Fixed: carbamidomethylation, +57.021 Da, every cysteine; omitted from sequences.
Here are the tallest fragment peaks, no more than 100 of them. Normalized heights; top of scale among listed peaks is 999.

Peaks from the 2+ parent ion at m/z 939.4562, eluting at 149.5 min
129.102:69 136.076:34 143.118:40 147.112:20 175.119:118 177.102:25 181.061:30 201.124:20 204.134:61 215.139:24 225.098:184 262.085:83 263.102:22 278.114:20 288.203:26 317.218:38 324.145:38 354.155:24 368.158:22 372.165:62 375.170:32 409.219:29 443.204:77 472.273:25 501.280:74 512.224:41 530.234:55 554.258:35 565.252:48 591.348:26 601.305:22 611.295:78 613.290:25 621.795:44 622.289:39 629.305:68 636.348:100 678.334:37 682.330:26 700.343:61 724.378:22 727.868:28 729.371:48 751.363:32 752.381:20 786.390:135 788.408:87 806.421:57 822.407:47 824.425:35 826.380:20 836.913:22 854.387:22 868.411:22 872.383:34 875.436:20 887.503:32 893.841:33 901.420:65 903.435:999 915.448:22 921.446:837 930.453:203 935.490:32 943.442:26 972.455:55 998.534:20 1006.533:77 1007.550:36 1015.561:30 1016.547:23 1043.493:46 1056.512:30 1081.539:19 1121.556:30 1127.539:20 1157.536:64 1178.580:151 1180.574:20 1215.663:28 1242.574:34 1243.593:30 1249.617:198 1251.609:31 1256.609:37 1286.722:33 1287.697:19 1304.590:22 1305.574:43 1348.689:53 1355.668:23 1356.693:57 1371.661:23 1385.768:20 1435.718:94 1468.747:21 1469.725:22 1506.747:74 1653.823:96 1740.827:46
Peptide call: HSFASVAGDALADQVYAR
Conf.: 0.90
Mods: none
Molecular formula: C82H124N24O27
Calculated mass: 1876.9068 Da
Intensity explained: 36%
Bond coverage: 15 of 17
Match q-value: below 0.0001
Observed mass: 1876.898 Da
Order not shown by the fragments: Q14-V15, Y16-A17
What each peak is:
136.076: imm(Y)
175.119: y1
225.098: b2
354.155: b3-H2O
372.165: b3
409.219: y3
443.204: b4
512.224: b5-H2O
530.234: b5
601.305: a6
611.295: b6-H2O
621.795: b13^2
629.305: b6
636.348: y5
682.330: b7-H2O
700.343: b7
751.363: y6
822.407: y7
854.387: b9-H2O
872.383: b9
930.453: prec-H2O^2
935.490: y8
943.442: b10
1006.533: y9
1056.512: b11
1121.556: y10
1127.539: b12
1178.580: y11
1242.574: b13
1249.617: y12
1348.689: y13
1435.718: y14
1469.725: b15
1506.747: y15
1653.823: y16
1740.827: y17

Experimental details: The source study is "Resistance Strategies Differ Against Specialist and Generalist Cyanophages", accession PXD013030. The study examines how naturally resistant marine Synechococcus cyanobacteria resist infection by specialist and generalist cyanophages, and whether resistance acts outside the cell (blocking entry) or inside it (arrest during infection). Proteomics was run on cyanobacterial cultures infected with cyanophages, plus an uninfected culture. Conditions of this sample: organism: Synechococcus; treatment: cyanophage infection. Digestion was done with trypsin. The instrument in this experiment was Q Exactive; ions were fragmented by HCD.